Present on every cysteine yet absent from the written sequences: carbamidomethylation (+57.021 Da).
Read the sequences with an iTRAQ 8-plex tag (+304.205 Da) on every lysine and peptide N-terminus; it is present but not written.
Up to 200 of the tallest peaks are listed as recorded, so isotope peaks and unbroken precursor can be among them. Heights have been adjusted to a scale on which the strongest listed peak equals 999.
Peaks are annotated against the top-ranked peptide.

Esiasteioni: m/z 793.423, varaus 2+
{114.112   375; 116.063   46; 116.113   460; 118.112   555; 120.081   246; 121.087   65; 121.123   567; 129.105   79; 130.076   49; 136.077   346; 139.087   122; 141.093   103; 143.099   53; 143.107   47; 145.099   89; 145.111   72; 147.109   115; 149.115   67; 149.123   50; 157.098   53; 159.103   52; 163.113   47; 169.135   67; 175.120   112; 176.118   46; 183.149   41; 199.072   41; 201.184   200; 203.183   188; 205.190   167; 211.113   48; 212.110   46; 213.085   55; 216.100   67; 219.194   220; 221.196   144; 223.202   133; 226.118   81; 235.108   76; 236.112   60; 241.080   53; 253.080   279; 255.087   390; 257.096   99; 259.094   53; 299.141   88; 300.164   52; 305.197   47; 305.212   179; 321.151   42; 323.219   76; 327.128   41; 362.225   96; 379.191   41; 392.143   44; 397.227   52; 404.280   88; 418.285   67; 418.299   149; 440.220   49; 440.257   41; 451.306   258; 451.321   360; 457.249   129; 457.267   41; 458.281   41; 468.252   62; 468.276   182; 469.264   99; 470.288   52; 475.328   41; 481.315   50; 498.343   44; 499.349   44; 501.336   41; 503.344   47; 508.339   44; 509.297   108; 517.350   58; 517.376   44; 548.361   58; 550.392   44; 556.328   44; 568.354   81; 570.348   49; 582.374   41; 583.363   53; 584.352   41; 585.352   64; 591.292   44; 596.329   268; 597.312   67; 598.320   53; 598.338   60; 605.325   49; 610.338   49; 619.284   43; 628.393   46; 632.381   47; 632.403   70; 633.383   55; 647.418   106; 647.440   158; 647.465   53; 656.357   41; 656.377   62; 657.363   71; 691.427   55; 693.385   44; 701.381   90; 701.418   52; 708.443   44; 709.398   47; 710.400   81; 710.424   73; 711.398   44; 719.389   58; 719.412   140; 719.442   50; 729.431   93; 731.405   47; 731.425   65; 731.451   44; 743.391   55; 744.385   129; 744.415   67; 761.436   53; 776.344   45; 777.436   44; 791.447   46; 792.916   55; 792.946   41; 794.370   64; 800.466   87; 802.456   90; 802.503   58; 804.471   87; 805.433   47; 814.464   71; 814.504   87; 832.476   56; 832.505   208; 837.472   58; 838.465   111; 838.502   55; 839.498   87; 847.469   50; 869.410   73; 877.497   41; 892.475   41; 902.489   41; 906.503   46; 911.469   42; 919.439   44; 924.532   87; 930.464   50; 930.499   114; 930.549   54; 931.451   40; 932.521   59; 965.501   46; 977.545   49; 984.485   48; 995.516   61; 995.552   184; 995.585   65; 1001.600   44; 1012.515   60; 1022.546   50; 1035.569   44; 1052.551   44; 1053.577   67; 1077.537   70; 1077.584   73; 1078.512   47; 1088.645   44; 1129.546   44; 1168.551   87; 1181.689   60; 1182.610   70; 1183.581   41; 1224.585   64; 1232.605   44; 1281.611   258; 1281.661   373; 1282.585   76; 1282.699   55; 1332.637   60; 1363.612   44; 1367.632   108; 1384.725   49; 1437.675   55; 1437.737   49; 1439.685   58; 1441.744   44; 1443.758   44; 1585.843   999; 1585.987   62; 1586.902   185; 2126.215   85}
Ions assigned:
ion	m/z
y1 +R	175.120
y5	457.249
y7 +TV	657.363
y8 +S	744.385
y9 +W	930.464
y10 +F	1077.537
y11 +F	1224.585
b1 +G	362.225
b2 +F	509.297
b3 +F	656.377
y5-NH3	440.220
b5-H2O	911.469
b6-H2O	1012.515
tag ion	305.212
reporter ion	114.112
reporter ion	116.113
reporter ion	118.112
reporter ion	121.123
Proposed peptide: GFFWSTVPGAGR, good, 90%
PTMs: only the fixed ones
Formula: C68[13C]7H108N19[15N]O18
Calculated mass: 1584.8356 Da
Protein's organism: Felis catus
Observed mass: 1584.831 Da

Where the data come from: The sample was taken from Felis catus. Sample conditions: time: 7 days post-infection. Digestion protease: trypsin. MS instrument: TripleTOF 5600.